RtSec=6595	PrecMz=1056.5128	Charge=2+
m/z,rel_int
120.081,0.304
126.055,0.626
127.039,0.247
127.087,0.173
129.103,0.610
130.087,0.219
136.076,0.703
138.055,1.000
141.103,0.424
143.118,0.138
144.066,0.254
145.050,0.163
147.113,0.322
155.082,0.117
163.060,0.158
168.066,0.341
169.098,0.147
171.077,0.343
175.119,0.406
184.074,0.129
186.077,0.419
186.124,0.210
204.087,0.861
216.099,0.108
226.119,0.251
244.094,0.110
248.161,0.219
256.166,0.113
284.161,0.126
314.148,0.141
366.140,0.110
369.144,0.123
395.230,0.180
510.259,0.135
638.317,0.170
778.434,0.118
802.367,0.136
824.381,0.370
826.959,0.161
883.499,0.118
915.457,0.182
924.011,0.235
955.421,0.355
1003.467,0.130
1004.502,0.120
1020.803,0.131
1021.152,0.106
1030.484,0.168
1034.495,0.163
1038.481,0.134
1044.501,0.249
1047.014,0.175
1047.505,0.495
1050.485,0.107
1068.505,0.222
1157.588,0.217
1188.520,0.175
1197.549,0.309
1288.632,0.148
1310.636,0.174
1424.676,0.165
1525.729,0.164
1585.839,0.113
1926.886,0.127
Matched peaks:
- 147.113: y1 +K
- 248.161: y2 +T
- 395.230: y3 +F
- 510.259: y4 +D
- 638.317: y5 +Q
- 824.381: y7 +GE
- 955.421: y8 +M
- 1068.505: y9 +I
- 1197.549: y10 +E
- 1310.636: y11 +I
- 1424.676: y12 +N
- 1525.729: y13 +T
- 1926.886: y17
- 186.124: b1 +[+57.0215]-K
- 802.367: b7
- 915.457: b8 +I
- 1044.501: b9 +E
- 1157.588: b10 +I
- 1288.632: b11 +M
- 129.103: y1-H2O
- 130.087: y1-NH3
- 226.119: b2-NH3
- 1047.505: precursor-H2O^2
- 120.081: imm(F)
Peptide call: [+57.0215]-KGESQTNIEIMGEQDFTK - uncertain; K[+57.0215]GESQTNIEIMGEQDFTK - outside chance
Too few site-determining ions to place the modification firmly.

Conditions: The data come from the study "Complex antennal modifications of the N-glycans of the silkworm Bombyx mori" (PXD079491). Sample organism: Bombyx mori. Experimental condition: extract: HILIC glycopeptide enrichment, trypsin in-solution digest. The peptides come from proteins digested with trypsin. Spectra were acquired by HCD fragmentation; the instrument was Q Exactive HF.